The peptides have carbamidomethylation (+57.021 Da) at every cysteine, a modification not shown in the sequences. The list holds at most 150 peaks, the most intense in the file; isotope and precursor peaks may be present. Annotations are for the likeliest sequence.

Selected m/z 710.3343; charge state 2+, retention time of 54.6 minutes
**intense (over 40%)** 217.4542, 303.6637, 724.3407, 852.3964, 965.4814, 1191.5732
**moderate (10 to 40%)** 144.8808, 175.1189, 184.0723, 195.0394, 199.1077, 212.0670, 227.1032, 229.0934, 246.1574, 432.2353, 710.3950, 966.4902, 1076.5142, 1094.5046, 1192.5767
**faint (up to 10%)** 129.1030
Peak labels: y1 = 175.1189, int(PE-CO) = 199.1077, b2-NH3 = 212.0670, int(PE) = 227.1032, b2 = 229.0934, y2 = 246.1574, y3 = 432.2353, y5 = 724.3407, y6 = 852.3964, y7 = 965.4814, y7 13C = 966.4902, y8-H2O = 1076.5142, y9 = 1191.5732, y9 13C = 1192.5767
Leading candidate: NNPEIQYEWAR
Chance of being right: 0.99
Other candidates: none close
Mods: none; Theoretical neutral mass: 1418.6579 Da; Mass error: -2.7 ppm; Share of listed intensity explained: 66%

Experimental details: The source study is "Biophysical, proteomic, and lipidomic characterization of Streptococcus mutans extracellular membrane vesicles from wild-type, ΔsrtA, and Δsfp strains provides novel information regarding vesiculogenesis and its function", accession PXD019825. Sample origin: Streptococcus mutans serotype C. The sample: material: cytoplasmic membrane; medium: Terleckyj defined medium; genotype: wild type. The peptides come from proteins digested with trypsin. The mass spectrometer was Q Exactive HF.